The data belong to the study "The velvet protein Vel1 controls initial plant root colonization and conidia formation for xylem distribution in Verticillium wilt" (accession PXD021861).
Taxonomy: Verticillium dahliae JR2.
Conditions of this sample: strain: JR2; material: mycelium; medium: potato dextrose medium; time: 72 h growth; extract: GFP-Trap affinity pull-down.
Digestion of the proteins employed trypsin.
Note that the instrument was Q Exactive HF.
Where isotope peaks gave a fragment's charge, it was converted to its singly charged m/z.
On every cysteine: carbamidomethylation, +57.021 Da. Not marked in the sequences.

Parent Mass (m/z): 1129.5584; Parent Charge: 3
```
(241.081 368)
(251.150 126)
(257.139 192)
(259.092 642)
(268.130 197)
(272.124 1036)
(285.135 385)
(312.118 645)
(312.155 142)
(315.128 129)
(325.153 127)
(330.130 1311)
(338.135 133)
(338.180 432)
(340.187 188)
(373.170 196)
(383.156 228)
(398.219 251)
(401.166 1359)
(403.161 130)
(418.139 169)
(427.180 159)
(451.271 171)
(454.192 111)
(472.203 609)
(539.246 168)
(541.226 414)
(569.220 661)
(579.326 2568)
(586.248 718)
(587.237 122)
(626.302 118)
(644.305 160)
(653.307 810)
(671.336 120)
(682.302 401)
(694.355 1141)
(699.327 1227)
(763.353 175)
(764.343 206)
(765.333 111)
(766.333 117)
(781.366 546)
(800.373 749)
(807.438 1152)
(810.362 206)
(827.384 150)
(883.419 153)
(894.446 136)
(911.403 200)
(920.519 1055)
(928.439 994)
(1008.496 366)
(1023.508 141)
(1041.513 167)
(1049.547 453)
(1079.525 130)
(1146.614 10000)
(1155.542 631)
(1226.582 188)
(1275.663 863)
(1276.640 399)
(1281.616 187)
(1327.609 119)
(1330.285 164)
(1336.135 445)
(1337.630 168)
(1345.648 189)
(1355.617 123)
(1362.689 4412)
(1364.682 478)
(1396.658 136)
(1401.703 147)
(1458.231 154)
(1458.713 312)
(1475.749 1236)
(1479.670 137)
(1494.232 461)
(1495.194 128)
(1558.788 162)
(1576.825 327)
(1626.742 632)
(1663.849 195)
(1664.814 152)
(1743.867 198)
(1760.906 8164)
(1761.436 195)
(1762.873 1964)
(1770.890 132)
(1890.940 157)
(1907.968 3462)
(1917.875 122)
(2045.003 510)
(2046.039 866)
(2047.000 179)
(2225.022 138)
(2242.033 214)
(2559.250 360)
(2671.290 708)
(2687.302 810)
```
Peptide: AAEEANIQCELLHFPSTISEPELLDQIYR
Conf.: 99%
Modifications: only the fixed ones; Error: +1.0 ppm; Matched intensity: 77%; Bonds covered: 22 of 28; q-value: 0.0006; Order not shown by the fragments: A1-E3, C9-L12, Y28-R29
Peak annotations:
- 241.081: EE-H2O internal
- 251.150: LH internal
- 257.139: HF-CO internal
- 259.092: EE internal
- 272.124: b3
- 285.135: HF internal
- 312.118: AEE-H2O internal
- 315.128: EAN internal
- 330.130: AEE internal
- 338.180: y2
- 340.187: PEL internal
- 373.170: a4
- 383.156: b4-H2O
- 398.219: LHF internal
- 401.166: b4
- 403.161: CEL internal
- 418.139: QCE internal
- 451.271: y3
- 454.192: b5-H2O
- 472.203: b5
- 569.220: b6-NH3
- 579.326: y4
- 586.248: b6
- 671.336: a7
- 682.302: b7-NH3
- 694.355: y5
- 699.327: b7
- 807.438: y6
- 810.362: b8-NH3
- 827.384: b8
- 920.519: y7
- 1049.547: y8
- 1146.614: y9
- 1275.663: y10
- 1281.616: b23-H2O^2+
- 1336.135: y22-NH3^2+
- 1345.648: y11-NH3
- 1362.689: y11
- 1458.231: y24^2+
- 1475.749: y12
- 1479.670: b13
- 1558.788: y13-H2O
- 1576.825: y13
- 1626.742: b14
- 1663.849: y14
- 1743.867: y15-NH3
- 1760.906: y15
- 1890.940: y16-NH3
- 1907.968: y16
- 2045.003: y17
- 2671.290: y22-NH3